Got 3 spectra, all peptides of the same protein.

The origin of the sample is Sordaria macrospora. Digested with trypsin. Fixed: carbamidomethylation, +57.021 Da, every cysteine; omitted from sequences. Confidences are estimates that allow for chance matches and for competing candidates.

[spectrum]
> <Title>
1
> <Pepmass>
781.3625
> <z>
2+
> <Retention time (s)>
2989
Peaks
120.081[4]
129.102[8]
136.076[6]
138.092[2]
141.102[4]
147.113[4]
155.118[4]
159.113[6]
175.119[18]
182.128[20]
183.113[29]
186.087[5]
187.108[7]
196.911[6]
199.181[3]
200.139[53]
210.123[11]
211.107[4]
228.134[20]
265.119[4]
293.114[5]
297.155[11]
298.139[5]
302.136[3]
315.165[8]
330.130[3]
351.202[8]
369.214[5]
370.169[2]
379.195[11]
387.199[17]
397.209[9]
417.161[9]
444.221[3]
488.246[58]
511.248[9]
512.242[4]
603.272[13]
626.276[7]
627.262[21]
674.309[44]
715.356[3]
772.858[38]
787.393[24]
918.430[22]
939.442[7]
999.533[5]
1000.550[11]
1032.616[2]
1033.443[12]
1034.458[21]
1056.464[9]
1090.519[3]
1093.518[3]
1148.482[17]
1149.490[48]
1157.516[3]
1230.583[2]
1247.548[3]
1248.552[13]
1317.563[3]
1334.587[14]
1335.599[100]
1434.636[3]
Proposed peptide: QVSVDDMIADTPDR
Reliability: 99%
What each peak is: y1 = 175.12; y3 = 387.20; y4 = 488.25; y5 = 603.27; y6 = 674.31; y7 = 787.39; y8 = 918.43; y10 = 1148.48; y11 = 1247.55; y12 = 1334.59; b2 = 228.13; b3 = 315.17; y3-NH3 = 370.17; y12-NH3 = 1317.56; b2-H2O = 210.12; b2-NH3 = 211.11; b3-H2O = 297.16; b3-NH3 = 298.14; b4-NH3 = 397.21; b5-H2O = 511.25; b6-H2O = 626.28; b6-NH3 = 627.26; b10-H2O = 1056.46; b11-H2O = 1157.52; a2 = 200.14; int(VS-CO) = 159.11; int(VS) = 187.11; int(SVD) = 302.14; int(VDD) = 330.13; int(SVDD) = 417.16

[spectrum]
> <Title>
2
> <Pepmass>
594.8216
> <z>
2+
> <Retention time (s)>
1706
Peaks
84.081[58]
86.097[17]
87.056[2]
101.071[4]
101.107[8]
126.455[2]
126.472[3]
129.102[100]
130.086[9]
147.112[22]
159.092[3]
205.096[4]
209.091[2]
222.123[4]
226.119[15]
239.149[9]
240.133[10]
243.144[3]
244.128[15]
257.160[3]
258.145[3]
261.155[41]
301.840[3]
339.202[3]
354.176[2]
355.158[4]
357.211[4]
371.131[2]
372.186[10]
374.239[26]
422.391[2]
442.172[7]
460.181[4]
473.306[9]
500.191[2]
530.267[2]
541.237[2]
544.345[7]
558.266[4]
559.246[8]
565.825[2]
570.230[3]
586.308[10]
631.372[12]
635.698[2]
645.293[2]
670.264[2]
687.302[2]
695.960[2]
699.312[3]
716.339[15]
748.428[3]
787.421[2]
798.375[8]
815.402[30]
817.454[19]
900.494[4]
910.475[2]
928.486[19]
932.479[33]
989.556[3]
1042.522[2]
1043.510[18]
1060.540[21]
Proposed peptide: KQDWSAVLNK
Reliability: 99%
What each peak is: y1 = 147.11; y2 = 261.16; y3 = 374.24; y4 = 473.31; y5 = 544.35; y6 = 631.37; y7 = 817.45; y8 = 932.48; y9 = 1060.54; b2 = 257.16; b3 = 372.19; b4 = 558.27; b5 = 645.29; b6 = 716.34; b7 = 815.40; b8 = 928.49; b9 = 1042.52; y1-H2O = 129.10; y1-NH3 = 130.09; y2-H2O = 243.14; y2-NH3 = 244.13; y3-NH3 = 357.21; y9-NH3 = 1043.51; b2-H2O = 239.15; b2-NH3 = 240.13; b3-H2O = 354.18; b3-NH3 = 355.16; b4-NH3 = 541.24; b6-NH3 = 699.31; b7-NH3 = 798.38; b8-H2O = 910.48; a1 = 101.11; a4 = 530.27; a8 = 900.49; precursor-NH3++ = 586.31; int(SAV) = 258.15; int(DWSA) = 460.18; immonium K-NH3 = 84.08; immonium L/I = 86.10; immonium N = 87.06; immonium Q = 101.07; immonium W = 159.09

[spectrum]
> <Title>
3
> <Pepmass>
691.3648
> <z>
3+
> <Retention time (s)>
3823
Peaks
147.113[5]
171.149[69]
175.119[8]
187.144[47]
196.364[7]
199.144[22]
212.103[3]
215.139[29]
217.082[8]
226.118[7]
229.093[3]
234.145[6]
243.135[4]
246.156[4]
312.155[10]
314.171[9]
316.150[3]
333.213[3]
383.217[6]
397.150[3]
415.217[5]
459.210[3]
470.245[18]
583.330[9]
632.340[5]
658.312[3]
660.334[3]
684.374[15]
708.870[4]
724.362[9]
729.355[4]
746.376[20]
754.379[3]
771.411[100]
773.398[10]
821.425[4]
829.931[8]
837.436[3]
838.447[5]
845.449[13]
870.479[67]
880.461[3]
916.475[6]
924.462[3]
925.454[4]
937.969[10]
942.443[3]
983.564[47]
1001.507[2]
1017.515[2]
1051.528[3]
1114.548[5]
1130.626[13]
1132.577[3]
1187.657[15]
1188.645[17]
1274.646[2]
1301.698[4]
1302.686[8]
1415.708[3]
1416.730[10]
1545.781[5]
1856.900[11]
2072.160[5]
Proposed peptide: VVDTLENNGFLVSTLSHAR
Reliability: 99%
What each peak is: y1 = 175.12; y2 = 246.16; y3 = 383.22; y4 = 470.25; y5 = 583.33; y6 = 684.37; y7 = 771.41; y8 = 870.48; y9 = 983.56; y10 = 1130.63; y11 = 1187.66; b2 = 199.14; b3 = 314.17; b4 = 415.22; b9 = 942.44; y7-NH3 = 754.38; y17-NH3 = 1856.90; a2 = 171.15; int(TL-CO) = 187.14; int(TL) = 215.14; int(DT) = 217.08; int(NN) = 229.09; int(LE) = 243.14; int(VDT) = 316.15; int(DTLE) = 459.21

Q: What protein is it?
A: NmrA-like domain-containing protein (SMACR_07463, A0A8S8ZD97).

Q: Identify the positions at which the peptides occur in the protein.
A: VVDTLENNGFLVSTLSHAR (124-142), QVSVDDMIADTPDR (273-286), KQDWSAVLNK (334-343).

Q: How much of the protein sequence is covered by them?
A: A total of 43 of 343 residues (13%).